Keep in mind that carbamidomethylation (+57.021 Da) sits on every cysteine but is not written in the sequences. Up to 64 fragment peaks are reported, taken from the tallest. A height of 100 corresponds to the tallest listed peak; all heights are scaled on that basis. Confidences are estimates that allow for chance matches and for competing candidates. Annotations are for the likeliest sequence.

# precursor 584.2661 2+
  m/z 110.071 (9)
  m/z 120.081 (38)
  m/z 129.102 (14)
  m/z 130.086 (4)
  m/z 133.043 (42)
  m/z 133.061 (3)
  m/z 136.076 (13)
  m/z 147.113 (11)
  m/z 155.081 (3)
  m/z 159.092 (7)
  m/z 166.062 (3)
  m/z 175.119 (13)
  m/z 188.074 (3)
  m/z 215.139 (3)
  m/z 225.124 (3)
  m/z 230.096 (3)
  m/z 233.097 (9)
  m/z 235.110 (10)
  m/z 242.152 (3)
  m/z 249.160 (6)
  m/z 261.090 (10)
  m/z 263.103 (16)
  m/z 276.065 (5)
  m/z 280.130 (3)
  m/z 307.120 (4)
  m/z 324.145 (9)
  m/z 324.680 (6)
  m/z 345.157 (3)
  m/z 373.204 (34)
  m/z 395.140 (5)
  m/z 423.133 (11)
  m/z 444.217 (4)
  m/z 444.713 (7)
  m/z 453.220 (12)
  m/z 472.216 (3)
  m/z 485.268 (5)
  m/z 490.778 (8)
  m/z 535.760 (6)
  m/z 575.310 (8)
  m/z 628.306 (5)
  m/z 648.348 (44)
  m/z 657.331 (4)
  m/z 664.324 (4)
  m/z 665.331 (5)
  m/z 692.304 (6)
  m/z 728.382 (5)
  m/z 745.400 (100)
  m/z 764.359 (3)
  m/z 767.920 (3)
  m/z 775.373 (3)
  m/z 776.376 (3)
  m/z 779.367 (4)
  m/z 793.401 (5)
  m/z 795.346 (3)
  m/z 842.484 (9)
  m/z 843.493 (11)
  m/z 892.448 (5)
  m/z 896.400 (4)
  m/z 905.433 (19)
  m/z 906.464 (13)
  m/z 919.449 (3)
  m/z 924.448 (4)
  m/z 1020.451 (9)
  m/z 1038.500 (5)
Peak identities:
175.119 → y1 +R
648.348 → y5
324.680 → y5 2+
745.400 → y6 +P
373.204 → y6 2+
905.433 → y7 +C
453.220 → y7 2+
1020.451 → y8 +D
263.103 → b2 +FD
423.133 → b3 +C
235.110 → a2
395.140 → a3
276.065 → DC internal
472.216 → PPNY internal
120.081 → Imm-F
133.043 → Imm-C(cam)
136.076 → Imm-Y
Peptide call: FDCPPNYVR
P(correct): 99%
PTMs: only the fixed ones
Chemical formula: C52H74N14O15S
Monoisotopic mass: 1166.5179 Da
Explained intensity: 60%
Bonds covered: 5 of 8
Protein's organism: Mus musculus

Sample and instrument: Taxonomy: Mus musculus. Experimental condition: material: primary myoblasts; genotype: floxed control (Tnf flox); time: 2 days differentiation; extract: nuclear protein fraction. Proteolytic enzyme: trypsin. Spectra were recorded on Orbitrap Exploris 480 using HCD fragmentation.